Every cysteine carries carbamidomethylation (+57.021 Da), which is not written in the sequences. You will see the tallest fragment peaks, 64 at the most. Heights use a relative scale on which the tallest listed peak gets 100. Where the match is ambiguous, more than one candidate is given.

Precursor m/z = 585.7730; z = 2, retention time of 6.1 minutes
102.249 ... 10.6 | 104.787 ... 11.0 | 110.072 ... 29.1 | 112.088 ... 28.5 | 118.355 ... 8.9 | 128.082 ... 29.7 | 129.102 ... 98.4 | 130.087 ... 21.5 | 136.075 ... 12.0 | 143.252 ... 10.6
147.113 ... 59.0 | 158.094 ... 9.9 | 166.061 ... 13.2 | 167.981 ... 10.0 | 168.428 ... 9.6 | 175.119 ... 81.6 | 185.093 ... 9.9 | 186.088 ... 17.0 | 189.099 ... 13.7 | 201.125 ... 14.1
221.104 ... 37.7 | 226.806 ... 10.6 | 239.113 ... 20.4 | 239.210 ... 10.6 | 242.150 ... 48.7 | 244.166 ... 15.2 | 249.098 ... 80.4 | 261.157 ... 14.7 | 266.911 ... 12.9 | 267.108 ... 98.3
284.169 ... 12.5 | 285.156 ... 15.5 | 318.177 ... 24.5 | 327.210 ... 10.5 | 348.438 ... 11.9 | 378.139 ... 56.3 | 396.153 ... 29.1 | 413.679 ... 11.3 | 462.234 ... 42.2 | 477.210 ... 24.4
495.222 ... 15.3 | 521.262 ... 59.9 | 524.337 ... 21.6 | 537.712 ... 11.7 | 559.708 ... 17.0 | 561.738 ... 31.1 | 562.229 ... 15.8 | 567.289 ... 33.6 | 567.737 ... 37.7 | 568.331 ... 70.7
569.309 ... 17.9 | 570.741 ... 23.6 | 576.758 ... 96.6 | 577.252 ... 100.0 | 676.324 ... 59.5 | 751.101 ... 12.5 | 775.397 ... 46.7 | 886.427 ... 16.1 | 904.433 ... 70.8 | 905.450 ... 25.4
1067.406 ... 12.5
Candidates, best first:
- EHEVVDGSGNK 0.99
Modifications: none; Elemental formula: C47H75N15O20; Explained intensity: 56%; Cleavages seen: 9 of 10; Source protein: Clu domain-containing protein (Mp_6g08800, A0AAF6BQ08); Position in protein: 674-684; Observed mass: 1169.531 Da; Stretches of unproven order: G7-S8
Fragment matches:
102.249 ... 10.6 ? | 104.787 ... 11.0 ? | 110.072 ... 29.1 imm(H) | 112.088 ... 28.5 ? | 118.355 ... 8.9 ? | 128.082 ... 29.7 ? | 129.102 ... 98.4 y1-H2O | 130.087 ... 21.5 y1-NH3 | 136.075 ... 12.0 ? | 143.252 ... 10.6 ?
147.113 ... 59.0 y1 | 158.094 ... 9.9 ? | 166.061 ... 13.2 ? | 167.981 ... 10.0 ? | 168.428 ... 9.6 ? | 175.119 ... 81.6 ? | 185.093 ... 9.9 ? | 186.088 ... 17.0 ? | 189.099 ... 13.7 ? | 201.125 ... 14.1 ?
221.104 ... 37.7 ? | 226.806 ... 10.6 ? | 239.113 ... 20.4 a2 | 239.210 ... 10.6 ? | 242.150 ... 48.7 ? | 244.166 ... 15.2 ? | 249.098 ... 80.4 b2-H2O | 261.157 ... 14.7 y2 | 266.911 ... 12.9 ? | 267.108 ... 98.3 b2
284.169 ... 12.5 ? | 285.156 ... 15.5 ? | 318.177 ... 24.5 y3 | 327.210 ... 10.5 ? | 348.438 ... 11.9 ? | 378.139 ... 56.3 b3-H2O | 396.153 ... 29.1 b3 | 413.679 ... 11.3 ? | 462.234 ... 42.2 y5 | 477.210 ... 24.4 b4-H2O
495.222 ... 15.3 b4 | 521.262 ... 59.9 y10²⁺ | 524.337 ... 21.6 ? | 537.712 ... 11.7 ? | 559.708 ... 17.0 ? | 561.738 ... 31.1 ? | 562.229 ... 15.8 ? | 567.289 ... 33.6 ? | 567.737 ... 37.7 ? | 568.331 ... 70.7 ?
569.309 ... 17.9 ? | 570.741 ... 23.6 ? | 576.758 ... 96.6 precursor-H2O²⁺ | 577.252 ... 100.0 y6 | 676.324 ... 59.5 y7 | 751.101 ... 12.5 ? | 775.397 ... 46.7 y8 | 886.427 ... 16.1 y9-H2O | 904.433 ... 70.8 y9 | 905.450 ... 25.4 ?
1067.406 ... 12.5 ?

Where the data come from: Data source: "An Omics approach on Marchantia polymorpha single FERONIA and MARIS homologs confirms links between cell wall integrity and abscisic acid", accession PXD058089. The sample was prepared from Marchantia polymorpha. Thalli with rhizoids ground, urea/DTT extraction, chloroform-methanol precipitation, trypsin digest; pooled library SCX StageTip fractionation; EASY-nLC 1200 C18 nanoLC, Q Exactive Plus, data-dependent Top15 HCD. Recorded for this sample: run type: fraction series; material: thallus with rhizoids; pooled conditions: Tak-1, Tak-2, Mpfer-1, Mpmri-1; extract: strong cation exchange fractionation; fraction: SCX fraction 7. enzyme=trypsin. The instrument was Q Exactive Plus, and the fragmentation method was HCD.